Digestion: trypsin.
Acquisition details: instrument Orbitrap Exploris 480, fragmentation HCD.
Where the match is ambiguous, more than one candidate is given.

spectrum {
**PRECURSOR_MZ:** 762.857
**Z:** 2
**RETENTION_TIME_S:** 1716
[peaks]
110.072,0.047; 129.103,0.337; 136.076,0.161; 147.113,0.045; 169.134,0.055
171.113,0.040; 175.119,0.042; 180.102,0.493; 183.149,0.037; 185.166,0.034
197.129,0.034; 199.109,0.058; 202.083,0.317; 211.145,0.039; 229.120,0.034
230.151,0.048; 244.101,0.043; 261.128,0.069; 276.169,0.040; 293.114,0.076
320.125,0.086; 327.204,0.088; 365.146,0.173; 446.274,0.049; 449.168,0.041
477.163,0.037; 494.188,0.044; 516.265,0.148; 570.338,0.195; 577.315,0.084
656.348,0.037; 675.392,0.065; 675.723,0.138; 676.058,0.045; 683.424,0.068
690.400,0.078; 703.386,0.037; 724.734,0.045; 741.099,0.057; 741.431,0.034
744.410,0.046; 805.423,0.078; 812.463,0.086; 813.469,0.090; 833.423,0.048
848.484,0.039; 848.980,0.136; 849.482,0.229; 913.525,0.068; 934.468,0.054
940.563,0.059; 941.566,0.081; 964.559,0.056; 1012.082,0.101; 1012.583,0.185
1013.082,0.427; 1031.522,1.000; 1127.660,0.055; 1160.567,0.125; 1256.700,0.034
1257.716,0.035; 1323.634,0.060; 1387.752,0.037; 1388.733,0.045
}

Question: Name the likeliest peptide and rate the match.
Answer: SNYEPEDIMAVTR - 99%

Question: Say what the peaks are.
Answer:
imm. Y: 136.076
y1: 175.119
b2: 202.083
y2: 276.169
b3: 365.146
y4: 446.274
b4-NH3: 477.163
b4: 494.188
y9²⁺: 516.265
y5: 577.315
y6: 690.400
y7: 805.423
y8: 934.468
y9: 1031.522
y10: 1160.567
y11: 1323.634

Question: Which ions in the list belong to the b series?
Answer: b2, b3 and b4.

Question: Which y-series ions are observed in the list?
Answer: y1, y2, y4, y5, y6, y7, y8, y9, y10 and y11.